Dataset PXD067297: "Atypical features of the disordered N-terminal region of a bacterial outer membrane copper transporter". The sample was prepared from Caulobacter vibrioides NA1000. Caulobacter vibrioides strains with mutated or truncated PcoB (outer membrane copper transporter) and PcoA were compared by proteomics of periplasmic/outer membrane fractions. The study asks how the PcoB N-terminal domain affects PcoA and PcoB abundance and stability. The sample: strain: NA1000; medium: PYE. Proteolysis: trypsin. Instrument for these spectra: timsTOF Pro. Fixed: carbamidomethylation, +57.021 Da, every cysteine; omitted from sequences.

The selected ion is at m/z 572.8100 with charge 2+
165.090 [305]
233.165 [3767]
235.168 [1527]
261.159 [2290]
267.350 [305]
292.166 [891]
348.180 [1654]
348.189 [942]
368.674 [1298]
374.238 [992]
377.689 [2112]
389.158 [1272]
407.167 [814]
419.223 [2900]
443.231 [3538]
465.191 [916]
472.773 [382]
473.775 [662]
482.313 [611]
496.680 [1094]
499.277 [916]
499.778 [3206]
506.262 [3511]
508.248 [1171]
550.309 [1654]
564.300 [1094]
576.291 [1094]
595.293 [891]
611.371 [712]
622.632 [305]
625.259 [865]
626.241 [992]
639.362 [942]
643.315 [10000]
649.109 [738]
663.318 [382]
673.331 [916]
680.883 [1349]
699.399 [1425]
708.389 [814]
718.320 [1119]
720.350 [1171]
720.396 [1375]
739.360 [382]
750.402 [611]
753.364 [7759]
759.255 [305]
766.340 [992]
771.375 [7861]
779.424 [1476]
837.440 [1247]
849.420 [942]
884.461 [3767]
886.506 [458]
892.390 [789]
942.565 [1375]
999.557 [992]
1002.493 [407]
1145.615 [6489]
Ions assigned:
mz,ion
348.189,y4
419.223,y5 +A
506.262,y6 +S
643.315,y7 +H
771.375,y8 +Q
884.461,y9 +I
499.277,y10^2 +L
261.159,b2 +FL
374.238,b3 +I
639.362,b5 +QH
753.364,y8-H2O
708.389,b6-H2O
779.424,b7-H2O
837.440,b8-NH3
233.165,a2
611.371,a5
564.300,precursor-NH3^2
Peptide matches:
1. FLIQHSAGSGK (prob. 99%)
Calculated mass: 1143.6037 Da
Mass error: +1.6 ppm
Backbone bonds with an ion: 7 of 10
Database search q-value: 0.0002
Organism: Caulobacter vibrioides
Order taken from the database: G8-K11